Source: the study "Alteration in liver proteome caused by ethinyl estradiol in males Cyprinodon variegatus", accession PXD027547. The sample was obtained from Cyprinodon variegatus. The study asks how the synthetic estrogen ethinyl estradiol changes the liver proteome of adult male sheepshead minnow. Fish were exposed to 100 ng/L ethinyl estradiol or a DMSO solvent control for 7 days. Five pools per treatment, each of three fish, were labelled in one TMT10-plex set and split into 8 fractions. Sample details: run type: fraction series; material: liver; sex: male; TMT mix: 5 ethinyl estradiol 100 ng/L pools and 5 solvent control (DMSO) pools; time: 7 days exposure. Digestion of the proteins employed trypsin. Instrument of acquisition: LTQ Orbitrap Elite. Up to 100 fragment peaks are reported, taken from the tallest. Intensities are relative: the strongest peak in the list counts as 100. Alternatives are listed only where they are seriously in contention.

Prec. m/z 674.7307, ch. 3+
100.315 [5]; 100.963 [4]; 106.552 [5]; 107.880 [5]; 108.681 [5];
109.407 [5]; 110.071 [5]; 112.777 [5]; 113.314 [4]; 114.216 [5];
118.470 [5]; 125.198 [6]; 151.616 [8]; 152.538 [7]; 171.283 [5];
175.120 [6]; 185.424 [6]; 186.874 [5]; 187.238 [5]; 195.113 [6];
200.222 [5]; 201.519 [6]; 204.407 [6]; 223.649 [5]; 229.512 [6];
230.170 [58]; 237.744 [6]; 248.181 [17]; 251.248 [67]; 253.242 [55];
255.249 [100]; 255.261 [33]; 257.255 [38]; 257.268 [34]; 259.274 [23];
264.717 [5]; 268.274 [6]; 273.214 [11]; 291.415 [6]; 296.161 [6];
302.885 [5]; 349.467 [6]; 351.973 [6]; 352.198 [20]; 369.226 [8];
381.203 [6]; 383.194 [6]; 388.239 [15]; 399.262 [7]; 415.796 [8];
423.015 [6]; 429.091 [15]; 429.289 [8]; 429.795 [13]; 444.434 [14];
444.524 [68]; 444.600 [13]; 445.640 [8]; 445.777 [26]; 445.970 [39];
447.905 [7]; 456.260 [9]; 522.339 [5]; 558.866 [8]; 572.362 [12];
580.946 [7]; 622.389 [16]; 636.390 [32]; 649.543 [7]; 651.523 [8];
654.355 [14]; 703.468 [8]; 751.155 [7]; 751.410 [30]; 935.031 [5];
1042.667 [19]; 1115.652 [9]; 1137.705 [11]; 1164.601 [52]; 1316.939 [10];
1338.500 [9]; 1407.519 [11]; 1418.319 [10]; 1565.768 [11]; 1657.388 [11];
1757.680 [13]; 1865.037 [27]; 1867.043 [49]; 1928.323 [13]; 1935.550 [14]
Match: [TMT6plex]-ASLK[TMT6plex]PSTQPPTSPPR (firm, 99%)
Modifications: a TMT 6/10/11-plex tag on the N-terminus and a TMT 6/10/11-plex tag on K4
Share of listed intensity explained: 22%
Bonds covered: 9 of 14
From protein: Rho GTPase-activating protein 1-like (A0A3Q2CZL5)
Residues: 216-230
Protein's organism: Cyprinodon variegatus
Fragment assignments: 175.12 (y1); 369.23 (y3); 456.26 (y4); 654.36 (y6); 751.41 (y7); 1164.60 (y11); 388.24 (b2); 429.80 (b4²⁺); 1042.67 (b6); 572.36 (b7²⁺); 636.39 (b8²⁺); 352.20 (y3-NH3); 273.21 (a1); 230.17 (cleaved tag)